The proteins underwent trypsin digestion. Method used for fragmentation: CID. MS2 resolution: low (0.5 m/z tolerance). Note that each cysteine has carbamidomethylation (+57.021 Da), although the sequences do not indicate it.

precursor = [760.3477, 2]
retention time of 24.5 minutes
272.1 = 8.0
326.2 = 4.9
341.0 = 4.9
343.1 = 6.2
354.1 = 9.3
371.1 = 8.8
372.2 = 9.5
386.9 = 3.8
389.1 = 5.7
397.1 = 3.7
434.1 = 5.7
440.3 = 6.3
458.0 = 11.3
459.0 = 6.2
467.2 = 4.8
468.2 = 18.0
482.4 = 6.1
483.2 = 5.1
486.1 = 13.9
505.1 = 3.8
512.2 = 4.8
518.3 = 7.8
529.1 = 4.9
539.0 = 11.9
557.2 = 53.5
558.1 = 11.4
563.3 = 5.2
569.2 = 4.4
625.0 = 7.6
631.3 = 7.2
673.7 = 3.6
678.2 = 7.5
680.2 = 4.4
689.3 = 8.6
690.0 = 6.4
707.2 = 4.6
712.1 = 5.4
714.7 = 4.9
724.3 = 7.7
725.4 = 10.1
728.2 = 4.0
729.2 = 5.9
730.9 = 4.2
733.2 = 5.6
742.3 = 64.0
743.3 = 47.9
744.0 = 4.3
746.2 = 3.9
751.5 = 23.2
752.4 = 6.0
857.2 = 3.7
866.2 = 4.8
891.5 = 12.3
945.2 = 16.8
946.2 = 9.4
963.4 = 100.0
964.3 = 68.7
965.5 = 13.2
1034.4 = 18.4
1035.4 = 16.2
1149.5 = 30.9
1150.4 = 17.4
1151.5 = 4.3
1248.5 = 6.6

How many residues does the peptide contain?
Length: 15 residues.

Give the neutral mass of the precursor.
M = (m/z − 1.00728) × 2 = 1518.681 Da.

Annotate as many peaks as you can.
| m/z | ion |
|---|---|
| 272.1 | b3 |
| 343.1 | a4 |
| 354.1 | b4-NH3 |
| 371.1 | b4 |
| 434.1 | y4 |
| 458.0 | a5 |
| 468.2 | b5-H2O |
| 486.1 | b5 |
| 529.1 | a6 |
| 539.0 | b6-H2O |
| 557.2 | b6 |
| 558.1 | b6 M+1 |
| 563.3 | y5 |
| 678.2 | y6 |
| 689.3 | y13++ |
| 751.5 | parent-H2O++ |
| 963.4 | y9 |
| 964.3 | y9 M+1 |
| 1034.4 | y10 |
| 1149.5 | y11 |
| 1150.4 | y11 M+1 |
| 1248.5 | y12 |

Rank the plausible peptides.
1) AAEVDAPTSDEATSR, confident, 99%

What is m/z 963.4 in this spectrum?
That's y9 at m/z 963.4, in other words the last 9 residues (PTSDEATSR), charge 1+.

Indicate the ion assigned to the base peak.
Identity of m/z 963.4: y9 - the last 9 residues (PTSDEATSR), charge 1+.

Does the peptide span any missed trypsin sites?
Count: 0.

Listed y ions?
y4, y5, y6, y9, y10, y11, y12 and y13.